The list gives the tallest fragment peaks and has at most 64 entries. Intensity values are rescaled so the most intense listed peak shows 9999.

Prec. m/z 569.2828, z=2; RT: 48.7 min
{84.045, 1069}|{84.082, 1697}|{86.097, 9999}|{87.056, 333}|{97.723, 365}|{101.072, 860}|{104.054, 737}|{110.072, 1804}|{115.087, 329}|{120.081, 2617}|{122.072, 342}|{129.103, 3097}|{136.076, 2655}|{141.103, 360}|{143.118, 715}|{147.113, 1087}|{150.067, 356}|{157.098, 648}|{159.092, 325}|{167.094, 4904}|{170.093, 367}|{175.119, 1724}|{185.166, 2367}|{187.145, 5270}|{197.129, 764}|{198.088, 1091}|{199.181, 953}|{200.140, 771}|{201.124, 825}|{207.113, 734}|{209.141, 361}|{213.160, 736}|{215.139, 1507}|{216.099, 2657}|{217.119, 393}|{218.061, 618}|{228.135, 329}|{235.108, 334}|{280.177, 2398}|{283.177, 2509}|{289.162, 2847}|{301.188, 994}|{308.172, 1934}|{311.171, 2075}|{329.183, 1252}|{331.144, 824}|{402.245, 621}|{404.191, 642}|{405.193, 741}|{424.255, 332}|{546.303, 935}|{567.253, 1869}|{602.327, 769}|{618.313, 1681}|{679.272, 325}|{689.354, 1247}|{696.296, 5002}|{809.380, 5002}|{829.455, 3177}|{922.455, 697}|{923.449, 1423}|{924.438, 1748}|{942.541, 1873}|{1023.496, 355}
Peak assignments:
ion	m/z
y1	175.119
y2	289.162
y3	404.191
y4	567.253
y5	696.296
y6	809.380
y6^2+	405.193
b3	216.099
b4	329.183
y5-17	679.272
b3-18	198.088
b4-18	311.171
b5-18	424.255
a2	87.056
a4	301.188
E-18 immonium	84.045
L/I immonium	86.097
Y immonium	136.076
Proposed sequence: GGTLIEYDNR (99%)
Molecular formula: C48H76N14O18 | Theoretical neutral mass: 1136.5462 Da | Bond coverage: 7 of 9 | Protein: UTP--glucose-1-phosphate uridylyltransferase (NEMVEDRAFT_v1g178554, A7RIW3)

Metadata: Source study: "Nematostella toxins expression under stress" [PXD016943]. Species: Nematostella vectensis. Recorded for this sample: material: whole polyps (3 females pooled); strain: North Carolina population; treatment: control (20 °C, normal conditions). The peptides result from digestion with trypsin. Data were collected with HCD fragmentation on Q Exactive.